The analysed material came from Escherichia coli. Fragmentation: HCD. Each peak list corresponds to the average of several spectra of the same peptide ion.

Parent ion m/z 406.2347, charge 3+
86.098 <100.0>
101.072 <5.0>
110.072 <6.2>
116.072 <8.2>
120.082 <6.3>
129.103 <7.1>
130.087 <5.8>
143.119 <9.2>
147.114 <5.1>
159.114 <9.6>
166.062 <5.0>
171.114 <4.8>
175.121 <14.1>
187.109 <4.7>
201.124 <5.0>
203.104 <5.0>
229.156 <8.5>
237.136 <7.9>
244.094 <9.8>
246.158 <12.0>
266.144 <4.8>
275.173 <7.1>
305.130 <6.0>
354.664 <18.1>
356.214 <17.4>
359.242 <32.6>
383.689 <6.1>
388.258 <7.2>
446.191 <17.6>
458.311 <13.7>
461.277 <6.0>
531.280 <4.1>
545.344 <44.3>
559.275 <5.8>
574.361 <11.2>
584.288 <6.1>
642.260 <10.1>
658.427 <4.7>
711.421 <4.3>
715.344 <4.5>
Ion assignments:
y1 +R: 175.121
y2 +A: 246.158
y3 +I: 359.242
y4 +V: 458.311
y5 +S: 545.344
y6 +L: 658.427
b2 +TT: 203.104
b4 +QD: 446.191
b5 +I: 559.275
a5: 531.280
internal SV-CO: 159.114
internal SV: 187.109
internal LS: 201.124
internal QD: 244.094
immonium L/I: 86.098
immonium Q: 101.072
Interpretation: TTQDILSVIAR
ID confidence: 99%
Chemical formula: C52H93N15O18
Theoretical neutral mass: 1215.6823 Da
Backbone bonds with an ion: 8 of 10
Order not fixed by the main ion series: Q3-D4